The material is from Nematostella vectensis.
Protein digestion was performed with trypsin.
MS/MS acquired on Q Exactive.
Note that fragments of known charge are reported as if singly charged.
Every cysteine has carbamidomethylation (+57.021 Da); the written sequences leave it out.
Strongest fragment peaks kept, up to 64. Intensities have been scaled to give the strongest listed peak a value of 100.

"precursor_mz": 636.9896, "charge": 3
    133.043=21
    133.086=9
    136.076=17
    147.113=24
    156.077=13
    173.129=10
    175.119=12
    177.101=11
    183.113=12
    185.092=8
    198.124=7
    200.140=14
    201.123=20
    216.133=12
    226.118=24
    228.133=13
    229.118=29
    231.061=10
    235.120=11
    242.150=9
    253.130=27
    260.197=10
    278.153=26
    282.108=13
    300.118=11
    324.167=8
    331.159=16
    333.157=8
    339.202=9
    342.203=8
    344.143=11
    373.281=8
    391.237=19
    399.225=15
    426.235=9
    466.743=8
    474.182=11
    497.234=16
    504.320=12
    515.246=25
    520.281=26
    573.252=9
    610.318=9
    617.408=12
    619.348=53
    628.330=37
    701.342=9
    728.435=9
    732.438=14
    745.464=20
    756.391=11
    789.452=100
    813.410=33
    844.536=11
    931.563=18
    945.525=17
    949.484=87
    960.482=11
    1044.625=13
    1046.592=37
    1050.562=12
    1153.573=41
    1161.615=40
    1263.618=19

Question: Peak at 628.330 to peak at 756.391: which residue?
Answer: It works out to 128.061, which fits glutamine (Q) (residue mass 128.059).

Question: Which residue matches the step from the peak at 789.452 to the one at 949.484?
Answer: Peak-to-peak difference 160.032; matches cysteine (C) with carbamidomethylation, residue mass 160.031.

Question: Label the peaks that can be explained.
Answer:
* 133.043 = imm(C(cam))
* 147.113 = y_1
* 173.129 = SI-CO internal
* 183.113 = SI-H2O internal
* 185.092 = PS internal
* 198.124 = b_2-H2O
* 201.123 = SI internal
* 216.133 = b_2
* 229.118 = VE internal
* 242.150 = IQ internal
* 278.153 = y_2
* 282.108 = DPS-H2O internal
* 300.118 = DPS internal
* 331.159 = b_3
* 333.157 = QGF internal
* 342.203 = IVE internal
* 391.237 = y_3
* 399.225 = GIVE internal
* 426.235 = PSIQ internal
* 497.234 = b_5-H2O
* 515.246 = b_5
* 520.281 = y_4
* 610.318 = b_6-H2O
* 619.348 = y_5
* 628.330 = b_6
* 732.438 = y_6
* 756.391 = b_7
* 789.452 = y_7
* 813.410 = b_8
* 949.484 = y_8
* 960.482 = b_9
* 1153.573 = y_10
* 1263.618 = y_11-H2O

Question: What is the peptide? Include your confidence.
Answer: SKDPSIQGFCGIVEIMK (very strong)

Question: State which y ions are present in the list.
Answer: y1, y2, y3, y4, y5, y6, y7, y8 and y10.

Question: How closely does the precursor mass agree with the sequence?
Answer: The error is -0.8 ppm, given a calculated m/z of 636.9901.

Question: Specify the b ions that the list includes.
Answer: b2, b3, b5, b6, b7, b8 and b9.

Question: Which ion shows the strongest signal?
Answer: For m/z 789.452, the assignment is y_7: the last 7 residues (GIVEIMK), charge 1+.